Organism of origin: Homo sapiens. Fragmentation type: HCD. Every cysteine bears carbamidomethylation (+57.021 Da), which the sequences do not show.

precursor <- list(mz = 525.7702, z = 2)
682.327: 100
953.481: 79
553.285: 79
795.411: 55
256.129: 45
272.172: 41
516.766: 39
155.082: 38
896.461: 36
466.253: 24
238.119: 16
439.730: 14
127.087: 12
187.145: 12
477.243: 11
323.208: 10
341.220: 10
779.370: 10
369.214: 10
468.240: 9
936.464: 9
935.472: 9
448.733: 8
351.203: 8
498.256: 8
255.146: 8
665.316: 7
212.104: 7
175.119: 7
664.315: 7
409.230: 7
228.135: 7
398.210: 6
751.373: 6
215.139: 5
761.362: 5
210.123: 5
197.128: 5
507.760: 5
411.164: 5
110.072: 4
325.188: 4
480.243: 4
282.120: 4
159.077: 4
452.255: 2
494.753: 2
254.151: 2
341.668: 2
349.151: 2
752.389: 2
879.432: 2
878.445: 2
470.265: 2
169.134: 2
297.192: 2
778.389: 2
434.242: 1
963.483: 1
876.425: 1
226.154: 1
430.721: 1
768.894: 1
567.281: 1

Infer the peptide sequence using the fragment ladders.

The 2+ precursor at m/z 525.7702 corresponds to a neutral mass of 1049.526 Da.

For the y series, read from the C-terminus and start from water plus a proton (19.018):
y1 175.119: +156.101 = R
y2 272.172: +97.053 = P
y3 409.230: +137.058 = H
y4 466.253: +57.023 = G
y5 553.285: +87.032 = S
y6 682.327: +129.042 = E
y7 795.411: +113.084 = L/I
y8 896.461: +101.050 = T
y9 953.481: +57.020 = G
Gap from the last y ion to MH+: 97.05 = P

b series, N-terminal residue first, counted from a proton (1.007):
b2 155.082: +154.075 = a gap that may be G + P (this step gives no order)
b3 256.129: +101.047 = T
b4 369.214: +113.085 = L/I
b5 498.256: +129.042 = E
b ion 779.370: +281.114 = a gap of unknown composition
b ion 876.425: +97.055 = P
Delta (MH+ - H2O - last b): 156.10 = R

Matched to PGTLESGHPR, 1049.525 Da calc. These steps cannot tell L from I.

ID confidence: 0.99
Explained peaks: y1 (175.119), y2 (272.172), y3 (409.230), y4 (466.253), y5 (553.285), y6 (682.327), y6^2+ (341.668), y7 (795.411), y7^2+ (398.210), y8 (896.461), y8^2+ (448.733), y9 (953.481), y9^2+ (477.243), b2 (155.082), b3 (256.129), b4 (369.214), b5 (498.256), b8 (779.370), b9 (876.425), y2-NH3 (255.146), y6-H2O (664.315), y7-NH3 (778.389), y8-H2O (878.445), y8-NH3 (879.432), y8-H2O^2+ (439.730), y9-H2O (935.472), y9-H2O^2+ (468.240), b3-H2O (238.119), b4-H2O (351.203), b5-H2O (480.243), b6-H2O (567.281), b8-H2O (761.362), a2 (127.087), a3 (228.135), a4 (341.220), a5 (470.265), a8 (751.373), precursor-H2O^2+ (516.766), int(GT) (159.077), int(TL-CO) (187.145), int(TL-H2O) (197.128), int(TL) (215.139), int(SGH) (282.120), int(ESGH) (411.164), immonium H (110.072)